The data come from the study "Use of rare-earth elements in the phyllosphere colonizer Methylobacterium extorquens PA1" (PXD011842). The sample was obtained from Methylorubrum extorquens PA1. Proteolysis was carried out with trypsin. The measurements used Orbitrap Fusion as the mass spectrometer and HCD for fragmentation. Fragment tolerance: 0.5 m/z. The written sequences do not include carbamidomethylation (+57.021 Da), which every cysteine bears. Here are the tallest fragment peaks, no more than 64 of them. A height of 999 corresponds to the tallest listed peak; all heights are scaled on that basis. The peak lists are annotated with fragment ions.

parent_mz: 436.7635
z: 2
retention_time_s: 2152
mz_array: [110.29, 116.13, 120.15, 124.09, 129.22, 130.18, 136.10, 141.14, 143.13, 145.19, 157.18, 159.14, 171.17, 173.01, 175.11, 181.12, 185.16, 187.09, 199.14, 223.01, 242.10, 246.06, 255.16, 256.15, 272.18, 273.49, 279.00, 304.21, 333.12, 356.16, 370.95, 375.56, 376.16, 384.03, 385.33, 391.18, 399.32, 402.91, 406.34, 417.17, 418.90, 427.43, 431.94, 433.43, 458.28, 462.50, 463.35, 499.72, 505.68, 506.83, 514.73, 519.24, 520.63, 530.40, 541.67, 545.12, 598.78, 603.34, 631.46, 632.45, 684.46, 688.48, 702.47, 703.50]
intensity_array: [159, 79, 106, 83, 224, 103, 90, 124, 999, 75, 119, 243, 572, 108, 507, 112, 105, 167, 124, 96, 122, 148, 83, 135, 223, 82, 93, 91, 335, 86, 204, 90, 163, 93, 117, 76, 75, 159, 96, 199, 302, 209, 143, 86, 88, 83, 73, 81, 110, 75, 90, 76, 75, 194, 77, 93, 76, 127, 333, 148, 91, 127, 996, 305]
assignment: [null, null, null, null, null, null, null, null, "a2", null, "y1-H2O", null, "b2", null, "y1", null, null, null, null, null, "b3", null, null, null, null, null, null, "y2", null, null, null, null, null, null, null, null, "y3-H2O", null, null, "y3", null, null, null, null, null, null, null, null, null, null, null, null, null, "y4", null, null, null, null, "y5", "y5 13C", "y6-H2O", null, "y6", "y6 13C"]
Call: AVATLIER
Match confidence: 99%
Other possibilities: none
Modified residues: none | Calculated monoisotopic mass: 871.5127 Da | Error: -0.3 ppm | Cleavages seen: 6 of 7 | Residues the ladder does not order: A1-V2